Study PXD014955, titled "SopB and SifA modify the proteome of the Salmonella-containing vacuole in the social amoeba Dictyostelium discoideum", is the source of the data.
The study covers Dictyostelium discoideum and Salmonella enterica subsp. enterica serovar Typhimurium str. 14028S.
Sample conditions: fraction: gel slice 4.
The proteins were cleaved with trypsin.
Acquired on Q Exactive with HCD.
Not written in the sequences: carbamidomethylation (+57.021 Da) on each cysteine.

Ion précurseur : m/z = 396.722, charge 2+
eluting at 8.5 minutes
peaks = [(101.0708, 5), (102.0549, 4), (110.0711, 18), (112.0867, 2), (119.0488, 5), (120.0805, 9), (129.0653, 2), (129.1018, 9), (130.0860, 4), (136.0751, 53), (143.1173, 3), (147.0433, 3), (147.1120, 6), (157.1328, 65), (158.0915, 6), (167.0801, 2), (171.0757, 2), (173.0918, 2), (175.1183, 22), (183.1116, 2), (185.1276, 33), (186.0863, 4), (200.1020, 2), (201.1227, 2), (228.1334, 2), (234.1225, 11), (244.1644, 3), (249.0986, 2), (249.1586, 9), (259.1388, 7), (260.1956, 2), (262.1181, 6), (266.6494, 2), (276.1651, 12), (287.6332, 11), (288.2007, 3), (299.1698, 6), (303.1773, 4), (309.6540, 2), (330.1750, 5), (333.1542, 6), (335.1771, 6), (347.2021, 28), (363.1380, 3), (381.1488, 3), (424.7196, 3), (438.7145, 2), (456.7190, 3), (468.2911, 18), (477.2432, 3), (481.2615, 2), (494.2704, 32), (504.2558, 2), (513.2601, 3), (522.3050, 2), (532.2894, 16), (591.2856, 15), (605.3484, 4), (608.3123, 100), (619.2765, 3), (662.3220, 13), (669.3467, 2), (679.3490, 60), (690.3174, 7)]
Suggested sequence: LANFATR - 0.99
Elemental formula: C35H57N11O10
Explained intensity: 65%
Cleavages seen: 6 of 6
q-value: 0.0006
Measured neutral mass: 791.429 Da
Order not fixed by the main ion series: none
Interpreted peaks: immonium R-NH3 (112.0867) | immonium F (120.0805) | a2 (157.1328) | y1-NH3 (158.0915) | int AT (173.0918) | y1 (175.1183) | b2 (185.1276) | int AN (186.0863) | int NF-CO (234.1225) | y2-NH3 (259.1388) | int NF (262.1181) | y2 (276.1651) | b3 (299.1698) | y3-NH3 (330.1750) | int ANF (333.1542) | y3 (347.2021) | y4-NH3 (477.2432) | y4 (494.2704) | y5-NH3 (591.2856) | y5 (608.3123) | y6-NH3 (662.3220) | y6 (679.3490)